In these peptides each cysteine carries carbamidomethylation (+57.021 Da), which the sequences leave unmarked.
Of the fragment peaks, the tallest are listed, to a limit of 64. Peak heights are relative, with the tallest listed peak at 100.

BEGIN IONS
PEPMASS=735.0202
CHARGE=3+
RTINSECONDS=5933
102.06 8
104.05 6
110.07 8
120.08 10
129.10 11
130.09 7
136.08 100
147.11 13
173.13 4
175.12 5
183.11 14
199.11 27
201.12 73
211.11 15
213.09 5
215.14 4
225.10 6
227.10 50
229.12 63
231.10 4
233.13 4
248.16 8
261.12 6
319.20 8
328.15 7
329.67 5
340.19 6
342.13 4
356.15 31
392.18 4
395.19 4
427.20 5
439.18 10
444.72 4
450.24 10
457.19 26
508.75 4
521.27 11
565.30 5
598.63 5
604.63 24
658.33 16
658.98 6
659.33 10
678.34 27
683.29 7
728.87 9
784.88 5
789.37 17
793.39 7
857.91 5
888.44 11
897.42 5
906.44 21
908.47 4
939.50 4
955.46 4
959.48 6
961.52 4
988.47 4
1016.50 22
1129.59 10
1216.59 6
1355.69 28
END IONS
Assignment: EVYPEETPELGAVMHAMATK
Chance of being right: 99%
Runners-up: none in contention
PTMs: none
Molecular formula: C96H151N23O32S2
Error: +2.3 ppm
Backbone bonds with an ion: 17 of 19
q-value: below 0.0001
Source protein: Glycosaminoglycan xylosylkinase (FAM20B, O75063)
Position in protein: 75-94
Order not shown by the fragments: E1-V2, P8-E9
Identified fragments:
102.06 → a1
104.05 → imm M
110.07 → imm H
129.10 → y1-18
130.09 → y1-17
136.08 → imm Y
147.11 → y1
199.11 → TP internal
201.12 → a2
211.11 → b2-18
213.09 → ET-18 internal
227.10 → PE internal
229.12 → b2
231.10 → ET internal
233.13 → YP-28 internal
248.16 → y2
261.12 → YP internal
319.20 → y3
328.15 → ETP internal
329.67 → y6^2
340.19 → PEL internal
356.15 → PEE internal
392.18 → b3
395.19 → y7^2
444.72 → y8^2
450.24 → y4
457.19 → PEET internal
508.75 → y10^2
521.27 → y5
565.30 → y11^2
604.63 → y17^3
658.33 → y6
658.98 → y18^3
678.34 → y13^2
683.29 → PEETPE internal
728.87 → y14^2
784.88 → y15-17^2
789.37 → y7
793.39 → y15^2
857.91 → y16^2
888.44 → y8
897.42 → y17-18^2
906.44 → y17^2
959.48 → y9
1016.50 → y10
1129.59 → y11
1355.69 → y13

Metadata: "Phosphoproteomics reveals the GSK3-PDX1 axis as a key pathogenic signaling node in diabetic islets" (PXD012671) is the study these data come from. The study covers Homo sapiens and Mus musculus. Digestion protease: trypsin. The spectra come from Q Exactive, and fragmentation was by HCD.